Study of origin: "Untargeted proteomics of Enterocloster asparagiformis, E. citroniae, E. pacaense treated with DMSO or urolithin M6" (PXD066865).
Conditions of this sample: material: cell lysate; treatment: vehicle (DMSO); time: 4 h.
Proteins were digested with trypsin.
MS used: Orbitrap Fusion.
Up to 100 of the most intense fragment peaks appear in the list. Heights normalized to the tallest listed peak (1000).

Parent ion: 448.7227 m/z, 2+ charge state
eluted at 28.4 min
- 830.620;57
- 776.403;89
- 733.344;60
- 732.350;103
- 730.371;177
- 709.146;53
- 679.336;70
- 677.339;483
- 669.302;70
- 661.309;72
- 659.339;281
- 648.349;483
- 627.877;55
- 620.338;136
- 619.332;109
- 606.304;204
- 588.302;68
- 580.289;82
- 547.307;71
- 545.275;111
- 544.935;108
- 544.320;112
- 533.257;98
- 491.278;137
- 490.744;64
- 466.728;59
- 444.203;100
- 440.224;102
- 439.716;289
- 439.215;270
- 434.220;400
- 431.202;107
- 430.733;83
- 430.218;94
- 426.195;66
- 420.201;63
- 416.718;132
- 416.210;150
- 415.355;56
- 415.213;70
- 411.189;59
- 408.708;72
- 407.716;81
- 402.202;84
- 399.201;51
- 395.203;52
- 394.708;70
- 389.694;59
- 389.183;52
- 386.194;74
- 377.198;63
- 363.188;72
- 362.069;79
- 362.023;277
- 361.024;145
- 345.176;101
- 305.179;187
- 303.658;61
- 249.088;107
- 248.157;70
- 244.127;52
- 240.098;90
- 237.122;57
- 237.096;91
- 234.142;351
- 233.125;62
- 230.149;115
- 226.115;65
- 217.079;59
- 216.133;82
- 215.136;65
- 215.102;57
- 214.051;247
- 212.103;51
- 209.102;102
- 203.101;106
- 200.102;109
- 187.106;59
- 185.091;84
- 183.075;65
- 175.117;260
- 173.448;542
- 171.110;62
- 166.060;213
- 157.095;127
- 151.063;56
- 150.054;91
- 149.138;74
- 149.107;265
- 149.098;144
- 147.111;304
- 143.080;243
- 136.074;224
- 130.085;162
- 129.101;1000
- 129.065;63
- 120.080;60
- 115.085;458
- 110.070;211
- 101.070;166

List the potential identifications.
1) TM[Oxidation]TIEASK, secure, 99%

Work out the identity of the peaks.
129.101 = y(1)-H2O | 648.349 = y(6) | 434.220 = y(4) | 234.142 = y(2) | 147.111 = y(1) | 439.716 = precursor-H2O^2 | 305.179 = y(3) | 130.085 = y(1)-NH3 | 416.210 = y(4)-H2O | 416.718 = precursor-CH4SO^2 | 249.088 = b(2) | 209.102 = y(4)-NH3^2 | 185.091 = b(2)-CH4SO | 216.133 = y(2)-H2O | 547.307 = y(5)
Probably co-isolated: AAQQTKVDSSVADKESK/4 at m/z 448.73, with 143.080 = b(2) | 491.278 = y(4) | 606.304 = y(5) | 677.339 = y(6) | 776.403 = y(7)